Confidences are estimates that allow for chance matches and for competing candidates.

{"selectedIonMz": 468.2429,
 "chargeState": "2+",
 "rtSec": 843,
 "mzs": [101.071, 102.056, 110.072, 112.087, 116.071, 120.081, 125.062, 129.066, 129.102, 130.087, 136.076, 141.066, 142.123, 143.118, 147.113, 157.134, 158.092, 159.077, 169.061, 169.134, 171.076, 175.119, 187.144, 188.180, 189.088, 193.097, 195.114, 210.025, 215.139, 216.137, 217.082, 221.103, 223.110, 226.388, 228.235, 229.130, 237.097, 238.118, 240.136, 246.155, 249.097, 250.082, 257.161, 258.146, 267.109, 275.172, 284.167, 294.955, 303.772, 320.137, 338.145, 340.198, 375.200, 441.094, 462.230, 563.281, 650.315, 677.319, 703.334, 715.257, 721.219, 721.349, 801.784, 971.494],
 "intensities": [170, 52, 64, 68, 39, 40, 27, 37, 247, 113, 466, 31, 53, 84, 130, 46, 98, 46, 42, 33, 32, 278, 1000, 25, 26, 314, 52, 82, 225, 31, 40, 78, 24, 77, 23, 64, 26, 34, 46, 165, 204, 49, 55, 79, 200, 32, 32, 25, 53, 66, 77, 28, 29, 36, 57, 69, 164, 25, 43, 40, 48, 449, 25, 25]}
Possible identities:
  TLASTSEAR (prob. 0.99)
Molecular formula: C37H66N12O16; Calculated monoisotopic mass: 934.4720 Da; Precursor error: -0.8 ppm; Bond coverage: 7 of 8; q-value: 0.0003; Protein: GTPase-GDP dissociation stimulator vimar (vimar, A1Z6S7); Observed mass: 934.471 Da; Stretches of unproven order: T1-L2
Fragment assignments:
m/z 102.056: imm. E
m/z 112.087: imm. R-NH3
m/z 141.066: internal AS-H2O
m/z 158.092: y1-NH3
m/z 159.077: internal AS
m/z 171.076: internal ST-H2O
m/z 175.119: y1
m/z 187.144: a2
m/z 189.088: internal ST
m/z 215.139: b2
m/z 217.082: internal SE
m/z 223.110: y4-NH3 2+
m/z 229.130: y2-NH3
m/z 246.155: y2
m/z 375.200: y3
m/z 462.230: y4
m/z 563.281: y5
m/z 650.315: y6
m/z 703.334: y7-H2O
m/z 721.349: y7

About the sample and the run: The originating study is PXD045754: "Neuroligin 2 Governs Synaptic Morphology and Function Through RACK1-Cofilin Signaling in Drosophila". The sample material stems from Drosophila melanogaster. The sample: extract: affinity pull-down. The digest was prepared with trypsin. For these measurements the instrument was Q Exactive and fragmentation was done by HCD.